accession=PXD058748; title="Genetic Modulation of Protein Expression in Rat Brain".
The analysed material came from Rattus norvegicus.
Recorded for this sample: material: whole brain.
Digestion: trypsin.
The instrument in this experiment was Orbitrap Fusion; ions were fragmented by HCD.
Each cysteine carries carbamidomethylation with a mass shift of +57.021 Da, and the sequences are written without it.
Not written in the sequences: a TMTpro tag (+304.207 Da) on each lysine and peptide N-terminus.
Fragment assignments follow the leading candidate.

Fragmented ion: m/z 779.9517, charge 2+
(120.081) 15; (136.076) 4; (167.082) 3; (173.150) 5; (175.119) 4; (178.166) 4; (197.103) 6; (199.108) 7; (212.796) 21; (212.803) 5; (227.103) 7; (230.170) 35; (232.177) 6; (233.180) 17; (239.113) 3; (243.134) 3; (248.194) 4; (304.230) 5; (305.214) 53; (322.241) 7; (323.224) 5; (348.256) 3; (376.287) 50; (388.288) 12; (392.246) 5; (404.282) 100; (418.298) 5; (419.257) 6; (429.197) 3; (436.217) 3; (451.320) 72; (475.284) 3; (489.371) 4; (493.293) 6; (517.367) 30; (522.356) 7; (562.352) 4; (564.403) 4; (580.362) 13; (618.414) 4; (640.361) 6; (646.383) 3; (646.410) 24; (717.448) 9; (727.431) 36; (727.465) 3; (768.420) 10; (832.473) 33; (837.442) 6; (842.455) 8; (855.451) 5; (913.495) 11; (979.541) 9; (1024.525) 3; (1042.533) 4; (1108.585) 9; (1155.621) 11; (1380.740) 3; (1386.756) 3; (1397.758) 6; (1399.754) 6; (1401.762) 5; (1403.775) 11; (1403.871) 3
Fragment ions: 120.081 Imm-F, 243.134 int. IE, 305.214 whole tag, 376.287 a1, 404.282 b1, 429.197 int. IEAD, 451.320 y1, 489.371 a2, 517.367 b2, 562.352 y2-H2O, 580.362 y2, 618.414 a3, 646.410 b3, 717.448 b4, 727.431 y3, 832.473 b5, 842.455 y4, 913.495 y5, 979.541 b6, 1024.525 y6-H2O, 1042.533 y6, 1108.585 b7, 1155.621 y7
Likeliest peptide: VIEADFEK [99%]
Modifications: only the fixed ones
Precursor mass error: -0.7 ppm
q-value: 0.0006
Source protein: Zinc transporter ZIP3 (Slc39a3, Q5U1X7)
Residues: 29-36